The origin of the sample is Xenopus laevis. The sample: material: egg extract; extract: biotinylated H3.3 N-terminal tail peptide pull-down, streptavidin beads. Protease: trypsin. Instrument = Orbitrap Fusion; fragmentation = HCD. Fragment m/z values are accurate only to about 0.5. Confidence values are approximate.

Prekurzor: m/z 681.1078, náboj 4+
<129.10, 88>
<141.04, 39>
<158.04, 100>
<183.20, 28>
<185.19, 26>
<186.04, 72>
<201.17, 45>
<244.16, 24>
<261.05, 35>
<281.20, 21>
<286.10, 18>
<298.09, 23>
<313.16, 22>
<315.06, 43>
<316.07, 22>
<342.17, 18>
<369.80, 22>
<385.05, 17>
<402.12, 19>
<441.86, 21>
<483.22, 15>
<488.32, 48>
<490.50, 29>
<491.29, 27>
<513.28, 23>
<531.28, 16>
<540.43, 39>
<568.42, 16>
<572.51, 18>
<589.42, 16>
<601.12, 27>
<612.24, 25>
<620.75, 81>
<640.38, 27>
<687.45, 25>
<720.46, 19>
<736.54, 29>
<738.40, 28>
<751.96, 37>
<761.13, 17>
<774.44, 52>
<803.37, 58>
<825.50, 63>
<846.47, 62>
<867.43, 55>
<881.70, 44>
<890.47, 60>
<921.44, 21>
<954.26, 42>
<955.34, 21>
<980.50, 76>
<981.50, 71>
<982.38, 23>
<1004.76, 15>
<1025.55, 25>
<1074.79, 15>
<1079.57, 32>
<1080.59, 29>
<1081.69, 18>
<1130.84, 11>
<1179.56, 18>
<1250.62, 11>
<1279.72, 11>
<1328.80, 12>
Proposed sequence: NAESNAEVKGLDVDSLVIEHIQVNK 99%
Formula: C116H193N33O42
Precursor error: +1.5 ppm
Intensity explained: 50%
Measured neutral mass: 2720.402 Da
Fragment matches:
- 129.10: y1-H2O
- 158.04: a2
- 186.04: b2
- 261.05: y2
- 298.09: b3-NH3
- 315.06: b3
- 342.17: y3-H2O
- 369.80: y6++
- 385.05: b4-NH3
- 402.12: b4
- 488.32: y4
- 540.43: y9++
- 640.38: y11++
- 720.46: y6-H2O
- 738.40: y6
- 774.44: y21+++
- 803.37: y22+++
- 846.47: y23+++
- 867.43: y7
- 890.47: y16++
- 954.26: y17++
- 980.50: y8
- 1079.57: y9
- 1279.72: y11